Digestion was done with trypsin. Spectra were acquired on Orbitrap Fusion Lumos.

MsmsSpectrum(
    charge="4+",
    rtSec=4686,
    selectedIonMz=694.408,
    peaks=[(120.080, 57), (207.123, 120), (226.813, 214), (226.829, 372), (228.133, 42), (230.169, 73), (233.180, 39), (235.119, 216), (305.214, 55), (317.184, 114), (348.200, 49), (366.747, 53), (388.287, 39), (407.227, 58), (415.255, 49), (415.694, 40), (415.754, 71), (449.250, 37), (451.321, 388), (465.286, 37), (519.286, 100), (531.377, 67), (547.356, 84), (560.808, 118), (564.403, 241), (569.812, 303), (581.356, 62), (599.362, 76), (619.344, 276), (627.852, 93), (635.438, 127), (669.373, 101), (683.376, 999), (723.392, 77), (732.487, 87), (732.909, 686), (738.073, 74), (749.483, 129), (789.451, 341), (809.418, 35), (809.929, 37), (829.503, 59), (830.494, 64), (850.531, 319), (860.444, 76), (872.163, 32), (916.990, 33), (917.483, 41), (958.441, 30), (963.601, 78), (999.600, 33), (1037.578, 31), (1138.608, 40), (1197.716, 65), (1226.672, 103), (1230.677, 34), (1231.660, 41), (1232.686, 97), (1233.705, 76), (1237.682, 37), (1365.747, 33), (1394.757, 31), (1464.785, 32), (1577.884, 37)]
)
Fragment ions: y1 +K(tmtpro) (451.321), y2 +I (564.403), y3 +A (635.438), y4 +N (749.483), y5 +T (850.531), y6 +I (963.601), y8 +PH (1197.716), y8^2 (599.362), b3^2 +(tmtpro)-RGD (317.184), b7 (1037.578), b7^2 (519.286), b8 +T (1138.608), b8^2 (569.812), b9 +V (1237.682), b9^2 (619.344), b10 +Q (1365.747), b10^2 (683.376), b11 +V (1464.785), b11^2 (732.909), b12 +I (1577.884), b12^2 (789.451), b8-H2O^2 (560.808), internal PH-CO (207.123), internal VQ (228.133), internal PH (235.119), internal IPH (348.200), internal PHIT (449.250), cleaved tag (305.214)
Proposed sequence: (tmtpro)-RGDYLGATVQVIPHITNAIK(tmtpro) (prob. 99%)
Calculated monoisotopic mass: 2773.6100 Da | Explained intensity: 66% | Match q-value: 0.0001 | Neutral mass: 2773.603 Da